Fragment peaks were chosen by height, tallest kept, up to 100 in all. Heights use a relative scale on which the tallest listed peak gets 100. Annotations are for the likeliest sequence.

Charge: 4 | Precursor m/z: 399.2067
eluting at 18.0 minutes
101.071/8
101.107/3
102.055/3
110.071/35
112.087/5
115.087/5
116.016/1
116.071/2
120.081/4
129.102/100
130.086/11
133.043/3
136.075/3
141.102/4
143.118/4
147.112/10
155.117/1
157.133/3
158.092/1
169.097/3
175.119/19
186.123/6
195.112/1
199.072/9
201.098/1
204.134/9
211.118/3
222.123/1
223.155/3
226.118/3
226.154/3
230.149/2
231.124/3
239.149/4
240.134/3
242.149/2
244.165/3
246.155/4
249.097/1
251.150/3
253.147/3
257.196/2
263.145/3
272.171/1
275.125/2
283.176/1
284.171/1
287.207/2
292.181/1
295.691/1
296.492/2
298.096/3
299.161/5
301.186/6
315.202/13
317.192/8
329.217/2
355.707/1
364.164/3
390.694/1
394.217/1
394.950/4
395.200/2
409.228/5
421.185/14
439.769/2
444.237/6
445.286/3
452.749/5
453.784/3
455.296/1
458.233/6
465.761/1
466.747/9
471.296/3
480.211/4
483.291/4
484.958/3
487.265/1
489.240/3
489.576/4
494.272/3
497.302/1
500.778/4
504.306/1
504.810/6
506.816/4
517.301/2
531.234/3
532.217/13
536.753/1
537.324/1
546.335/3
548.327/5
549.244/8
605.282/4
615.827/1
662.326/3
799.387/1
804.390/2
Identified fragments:
ion	m/z
y1	147.112
y2	204.134
y3	364.164
y4	421.185
y5	549.244
y5++	275.125
y6	662.326
y7	799.387
y8++	480.211
y9++	536.753
y10++	605.282
y12+++	489.240
b2	257.196
b2++	129.102
b7++	466.747
b10++	615.827
y1-NH3	130.086
y2-H2O	186.123
y5-NH3	532.217
b4-H2O	504.306
b4-NH3++	253.147
b7-NH3++	458.233
a1	101.107
precursor-NH3++++	394.950
internal-HI-CO	223.155
internal-IQ	242.149
internal-HI	251.150
internal-C(cam)H	298.096
internal-KQH	394.217
imm. Q	101.071
imm. H	110.071
imm. C(cam)	133.043
precursor-NH3++++ iso1	395.200
y12+++ iso1	489.576
Top hit: KKQHIC(cam)HIQGC(cam)GK
How sure: 0.99
Other contenders: none found
Modifications: carbamidomethylation on C6 and carbamidomethylation on C11
Elemental formula: C66H112N24O18S2
Theoretical neutral mass: 1592.8028 Da
Error: -3.2 ppm
Intensity explained: 56%
Cleavages seen: 12 of 12
Order not shown by the fragments: none

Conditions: Sampled organism(s): Homo sapiens. Protease used: trypsin. Fragmentation by HCD.